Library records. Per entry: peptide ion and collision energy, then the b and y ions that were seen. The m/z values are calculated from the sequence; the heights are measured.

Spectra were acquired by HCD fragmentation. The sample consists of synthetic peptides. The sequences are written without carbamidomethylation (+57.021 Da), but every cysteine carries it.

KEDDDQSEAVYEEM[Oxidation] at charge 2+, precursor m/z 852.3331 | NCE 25
166.05 65 y_1
295.10 65 y_2
373.17 2 b_3
424.14 26 y_3
488.20 4 b_4
509.70 5 b_9^2
559.24 6 b_10^2
587.20 94 y_4
603.23 7 b_5
640.77 4 b_11^2
686.27 18 y_5
705.29 6 b_12^2
731.28 12 b_6
757.31 15 y_6
769.81 5 b_13^2
818.32 7 b_7
886.35 3 y_7
947.36 25 b_8
973.38 5 y_8
1018.40 31 b_9
1101.44 2 y_9
1117.46 100 b_10
1280.53 31 b_11
1409.57 17 b_12
1538.61 3 b_13

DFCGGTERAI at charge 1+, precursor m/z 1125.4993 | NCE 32
263.10 2 b_2
359.24 28 y_3
423.13 7 b_3
480.15 2 b_4
488.28 4 y_4
537.18 4 b_5
589.33 3 y_5
638.22 5 b_6
646.35 3 y_6
703.37 8 y_7
767.27 2 b_7
863.40 5 y_8
923.37 21 b_8
994.40 6 b_9
1010.47 100 y_9

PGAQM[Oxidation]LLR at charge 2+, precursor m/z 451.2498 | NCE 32
155.08 55 b_2
175.12 33 y_1
226.12 25 b_3
288.20 15 y_2
338.69 4 y_5^2
354.18 11 b_4
401.29 16 y_3
501.21 5 b_5
548.32 18 y_4
614.30 5 b_6
676.38 16 y_5
747.42 25 y_6
804.44 100 y_7

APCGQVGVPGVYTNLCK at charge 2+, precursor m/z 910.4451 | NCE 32
147.11 2 y_1
169.10 3 b_2
307.14 17 y_2
329.13 13 b_3
386.15 3 b_4
420.23 7 y_3
514.21 11 b_5
534.27 8 y_4
613.28 12 b_6
635.32 13 y_5
670.30 11 b_7
769.37 25 b_8
798.38 17 y_6
874.93 2 y_16^2
897.45 3 y_7
923.44 3 b_10
954.47 2 y_8
1022.51 2 b_11
1051.52 100 y_9
1150.59 5 y_10
1207.61 25 y_11
1306.68 10 y_12
1491.76 3 y_14

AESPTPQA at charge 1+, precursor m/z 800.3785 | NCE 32
201.09 4 b_2
218.11 6 y_2
288.12 6 b_3
315.17 100 y_3
416.21 5 y_4
486.22 4 b_5
513.27 11 y_5
600.30 7 y_6

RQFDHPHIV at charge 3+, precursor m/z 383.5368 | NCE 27
118.09 19 y_1
231.17 9 y_2
285.17 6 b_2
301.67 4 y_5^2
342.66 19 b_5^2
368.23 3 y_3
391.19 6 b_6^2
432.24 3 b_3
459.72 100 b_7^2
465.28 13 y_4
516.26 9 b_8^2
547.26 49 b_4
684.32 52 b_5
781.37 3 b_6

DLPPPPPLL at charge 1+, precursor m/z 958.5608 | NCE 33
229.12 2 b_2
245.19 2 y_2
326.17 4 b_3
342.24 12 y_3
423.22 4 b_4
439.29 68 y_4
520.28 2 b_5
536.34 100 y_5
633.40 61 y_6
730.45 45 y_7